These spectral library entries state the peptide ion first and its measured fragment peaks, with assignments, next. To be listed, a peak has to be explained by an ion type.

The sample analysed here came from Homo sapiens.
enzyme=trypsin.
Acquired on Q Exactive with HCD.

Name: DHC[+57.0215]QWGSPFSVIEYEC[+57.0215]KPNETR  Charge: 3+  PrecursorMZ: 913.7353
225.097 14 a2
235.083 14 b2-18
253.092 100 b2
276.166 43 y2
314.149 47 SPF-18 internal
332.159 19 SPF internal
413.122 44 b3
541.182 33 b4
616.305 96 y5
853.296 25 b7-18
871.314 36 b7
904.431 32 y7
1033.472 26 y8
1196.534 46 y9
1438.658 44 y11
1624.767 20 y13
Match probability: 99%

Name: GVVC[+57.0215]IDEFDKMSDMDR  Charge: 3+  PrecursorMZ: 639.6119
133.043 17 imm(C(cam))
157.097 22 b2
175.119 100 y1
421.186 53 y3
536.216 12 y4
623.243 39 y5
754.284 36 y6
882.379 42 y7
997.410 23 y8
1144.482 12 y9
1388.541 17 y11
Match probability: 99%